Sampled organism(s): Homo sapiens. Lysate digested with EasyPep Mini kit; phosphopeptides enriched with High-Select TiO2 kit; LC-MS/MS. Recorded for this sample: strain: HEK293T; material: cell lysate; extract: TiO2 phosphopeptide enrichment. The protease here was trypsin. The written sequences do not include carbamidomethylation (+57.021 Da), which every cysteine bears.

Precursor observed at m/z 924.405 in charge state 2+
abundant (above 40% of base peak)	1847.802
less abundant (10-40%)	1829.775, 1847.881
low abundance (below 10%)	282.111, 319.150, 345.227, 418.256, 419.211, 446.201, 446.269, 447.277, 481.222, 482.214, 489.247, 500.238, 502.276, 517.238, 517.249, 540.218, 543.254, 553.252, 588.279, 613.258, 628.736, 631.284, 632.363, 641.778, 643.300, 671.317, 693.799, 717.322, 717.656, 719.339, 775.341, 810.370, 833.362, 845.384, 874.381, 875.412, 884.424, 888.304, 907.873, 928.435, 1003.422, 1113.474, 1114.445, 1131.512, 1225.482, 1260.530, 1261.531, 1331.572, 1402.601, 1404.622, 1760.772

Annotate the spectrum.
345.227 → y3
446.269 → y4
874.381 → y7
1003.422 → y8
1260.530 → y10
1331.572 → y11
1402.601 → y12
775.341 → y13++
1760.772 → y15
446.201 → b4
517.238 → b5
588.279 → b6
717.322 → b7
845.384 → b8
1113.474 → y9-H2O
1114.445 → y9-NH3
282.111 → b3-NH3
489.247 → a5
875.412 → parent-H3PO4++
1847.802 → parent

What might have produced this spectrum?
SPNFAAEQEY[Phospho]NATVAR
Confidence in the match: 99%

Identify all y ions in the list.
y3, y4, y7, y8, y10, y11, y12, y13 and y15.

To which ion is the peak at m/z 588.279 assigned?
Identity of m/z 588.279: b6 - the first 6 residues (SPNFAA), charge 1+.

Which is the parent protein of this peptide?
Lysine-specific demethylase 4C (KDM4C, Q9H3R0), residues 625 to 640.

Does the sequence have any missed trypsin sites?
Missed sites: 0.